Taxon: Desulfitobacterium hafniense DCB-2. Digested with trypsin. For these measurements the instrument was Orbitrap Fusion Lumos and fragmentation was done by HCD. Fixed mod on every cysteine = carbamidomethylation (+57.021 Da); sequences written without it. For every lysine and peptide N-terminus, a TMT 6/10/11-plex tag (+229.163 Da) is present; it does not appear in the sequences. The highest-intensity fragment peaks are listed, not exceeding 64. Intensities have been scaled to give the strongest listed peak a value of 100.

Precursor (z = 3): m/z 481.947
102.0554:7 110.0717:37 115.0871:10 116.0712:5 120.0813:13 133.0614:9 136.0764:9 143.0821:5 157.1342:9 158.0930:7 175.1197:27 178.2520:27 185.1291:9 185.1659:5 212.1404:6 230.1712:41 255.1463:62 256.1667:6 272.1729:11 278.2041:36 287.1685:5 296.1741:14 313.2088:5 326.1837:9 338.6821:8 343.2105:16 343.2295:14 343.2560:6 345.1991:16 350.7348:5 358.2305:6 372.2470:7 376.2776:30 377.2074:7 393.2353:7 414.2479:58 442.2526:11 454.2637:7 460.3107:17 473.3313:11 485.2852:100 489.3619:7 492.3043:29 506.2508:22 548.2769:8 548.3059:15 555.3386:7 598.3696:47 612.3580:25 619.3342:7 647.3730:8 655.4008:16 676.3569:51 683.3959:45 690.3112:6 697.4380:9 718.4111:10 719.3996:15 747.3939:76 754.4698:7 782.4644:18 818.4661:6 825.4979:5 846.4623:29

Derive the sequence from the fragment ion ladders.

The precursor at m/z 481.947, charge 3+, has a neutral mass of 1442.819 Da.

y series read C-terminus first; origin at water plus a proton (19.018):
y1 175.1197: +156.1019 = R
y2 272.1729: +97.0532 = P
y3 343.2105: +71.0376 = A
y4 414.2479: +71.0374 = A
y5 485.2852: +71.0373 = A
y6 598.3696: +113.0844 = L/I
y7 697.4380: +99.0684 = V
y(n) 825.4979: +128.0599 = a mass that would fit Q, or A + G
Intact peptide (MH+) less the final y ion: 618.33 = unidentified residues

b-ion series, N-terminus onward, starting at 1.007 (a proton):
b1 377.2074: +376.2001 = M(+15.99) with the terminal +229.16
b2 506.2508: +129.0434 = E
b3 619.3342: +113.0834 = L/I
b4 676.3569: +57.0227 = G
b5 747.3939: +71.0370 = A
b6 846.4623: +99.0684 = V

With a calculated mass of 1442.812 Da, M[+15.9949]EIGAVIAAAPR is the matched peptide. These steps cannot tell L from I.

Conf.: 99%
What each peak is:
m/z 485.2852: y(5)
m/z 747.3939: b(5)
m/z 255.1463: y(2)-NH3
m/z 414.2479: y(4)
m/z 676.3569: b(4)
m/z 598.3696: y(6)
m/z 683.3959: b(5)-CH4SO
m/z 230.1712: intact tag
m/z 846.4623: b(6)
m/z 175.1197: y(1)
m/z 612.3580: b(4)-CH4SO
m/z 506.2508: b(2)
m/z 782.4644: b(6)-CH4SO
m/z 343.2105: y(3)
m/z 719.3996: a(5)
m/z 442.2526: b(2)-CH4SO
m/z 272.1729: y(2)
m/z 115.0871: internal-AA-CO
m/z 157.1342: internal-IA-CO
m/z 326.1837: y(3)-NH3
m/z 697.4380: y(7)
m/z 185.1291: internal-IA
m/z 158.0930: y(1)-NH3
m/z 377.2074: b(1)
m/z 619.3342: b(3)
m/z 555.3386: b(3)-CH4SO
m/z 102.0554: immonium E
m/z 256.1667: internal-IAA
m/z 818.4661: a(6)
m/z 825.4979: y(9)
m/z 143.0821: internal-AA